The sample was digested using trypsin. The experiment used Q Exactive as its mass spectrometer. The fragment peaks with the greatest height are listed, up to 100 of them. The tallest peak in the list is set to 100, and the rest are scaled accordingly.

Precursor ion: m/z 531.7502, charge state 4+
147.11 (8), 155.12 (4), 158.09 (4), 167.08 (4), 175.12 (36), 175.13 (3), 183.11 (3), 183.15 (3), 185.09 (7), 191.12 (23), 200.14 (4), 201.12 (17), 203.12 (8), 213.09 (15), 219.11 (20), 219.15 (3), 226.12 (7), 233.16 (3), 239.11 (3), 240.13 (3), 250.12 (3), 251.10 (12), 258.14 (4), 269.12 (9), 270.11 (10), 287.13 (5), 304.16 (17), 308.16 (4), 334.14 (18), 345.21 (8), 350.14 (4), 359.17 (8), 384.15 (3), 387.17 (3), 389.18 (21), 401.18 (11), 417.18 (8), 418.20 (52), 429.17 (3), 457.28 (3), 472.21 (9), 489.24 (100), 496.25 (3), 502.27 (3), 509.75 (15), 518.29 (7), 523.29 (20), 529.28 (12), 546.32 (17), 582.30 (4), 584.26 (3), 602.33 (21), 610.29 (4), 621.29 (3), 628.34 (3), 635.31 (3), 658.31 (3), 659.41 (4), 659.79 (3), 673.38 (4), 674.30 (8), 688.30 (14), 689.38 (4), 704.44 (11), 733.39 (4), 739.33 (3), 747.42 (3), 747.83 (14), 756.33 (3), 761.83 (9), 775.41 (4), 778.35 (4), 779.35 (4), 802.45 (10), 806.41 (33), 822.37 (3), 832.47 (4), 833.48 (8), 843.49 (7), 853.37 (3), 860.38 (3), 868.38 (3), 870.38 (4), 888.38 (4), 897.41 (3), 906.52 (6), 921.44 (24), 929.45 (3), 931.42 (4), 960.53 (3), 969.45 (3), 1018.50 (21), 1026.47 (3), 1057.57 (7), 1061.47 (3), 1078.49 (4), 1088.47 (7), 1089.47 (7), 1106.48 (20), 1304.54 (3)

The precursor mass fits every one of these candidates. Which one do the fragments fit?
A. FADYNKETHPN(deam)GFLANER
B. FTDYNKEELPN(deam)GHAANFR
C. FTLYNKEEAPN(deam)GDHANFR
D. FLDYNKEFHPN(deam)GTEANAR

FADYNKETHPN(deam)GFLANER, listed as A.

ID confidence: 99%
Explained peaks:
mz,ion
175.12,y1 +R
304.16,y2 +E
418.20,y3 +N
489.24,y4 +A
602.33,y5 +L
806.41,y7 +GF
921.44,y8 +N(deam)
1018.50,y9 +P
509.75,y9²⁺
219.11,b2 +FA
334.14,b3 +D
739.33,b6 +YNK
868.38,b7 +E
1106.48,b9 +TH
659.79,b11²⁺ +PN(deam)
688.30,b12²⁺ +G
761.83,b13²⁺ +F
158.09,y1-NH3
287.13,y2-NH3
401.18,y3-NH3
472.21,y4-NH3
1088.47,b9-H2O
191.12,a2
1078.49,a9
185.09,internal PN(deam)-CO
213.09,internal PN(deam)
239.11,internal TH
240.13,internal KE-H2O
258.14,internal KE
270.11,internal PN(deam)G
350.14,internal HPN(deam)
417.18,internal PN(deam)GF
496.25,internal KETH
1089.47,b9-H2O M+1